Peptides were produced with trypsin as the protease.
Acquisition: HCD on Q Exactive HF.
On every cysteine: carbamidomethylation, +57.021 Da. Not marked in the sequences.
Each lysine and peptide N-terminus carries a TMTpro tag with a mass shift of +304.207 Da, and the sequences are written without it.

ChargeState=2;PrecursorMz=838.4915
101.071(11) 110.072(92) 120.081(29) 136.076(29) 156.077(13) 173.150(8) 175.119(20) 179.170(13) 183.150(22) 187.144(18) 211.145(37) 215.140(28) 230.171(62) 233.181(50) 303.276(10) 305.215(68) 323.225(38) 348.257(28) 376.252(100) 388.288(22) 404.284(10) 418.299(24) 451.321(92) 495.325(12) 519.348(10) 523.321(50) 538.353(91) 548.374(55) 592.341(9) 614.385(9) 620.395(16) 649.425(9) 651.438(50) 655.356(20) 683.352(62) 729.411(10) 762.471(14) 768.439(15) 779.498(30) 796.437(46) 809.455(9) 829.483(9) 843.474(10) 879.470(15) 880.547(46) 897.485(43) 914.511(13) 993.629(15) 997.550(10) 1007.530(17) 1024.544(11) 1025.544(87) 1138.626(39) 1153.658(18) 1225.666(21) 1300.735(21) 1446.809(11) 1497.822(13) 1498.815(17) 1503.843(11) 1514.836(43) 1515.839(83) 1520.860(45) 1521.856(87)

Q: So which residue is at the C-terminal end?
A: Lysine [K].

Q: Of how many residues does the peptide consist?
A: 9 residues long.

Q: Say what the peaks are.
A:
451.321 → y(1) +K
538.353 → y(2) +S
651.438 → y(3) +L
779.498 → y(4) +Q
880.547 → y(5) +T
993.629 → y(6) +L
1153.658 → y(7) +C
1300.735 → y(8) +F
376.252 → b(1) +A
523.321 → b(2) +F
683.352 → b(3) +C
796.437 → b(4) +L
897.485 → b(5) +T
1025.544 → b(6) +Q
1138.626 → b(7) +L
1225.666 → b(8) +S
762.471 → y(4)-17
879.470 → b(5)-18
1007.530 → b(6)-18
348.257 → a(1)
495.325 → a(2)
655.356 → a(3)
768.439 → a(4)
997.550 → a(6)
829.483 → p-18^2+
187.144 → LT-28 internal
215.140 → LT internal
101.071 → Imm-Q
120.081 → Imm-F
305.215 → whole tag

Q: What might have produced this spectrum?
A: AFCLTQLSK
Confidence: 0.99

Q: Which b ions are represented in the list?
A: b1, b2, b3, b4, b5, b6, b7 and b8.

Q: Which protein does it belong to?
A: Leupaxin (LPXN, O60711), residues 356 to 364.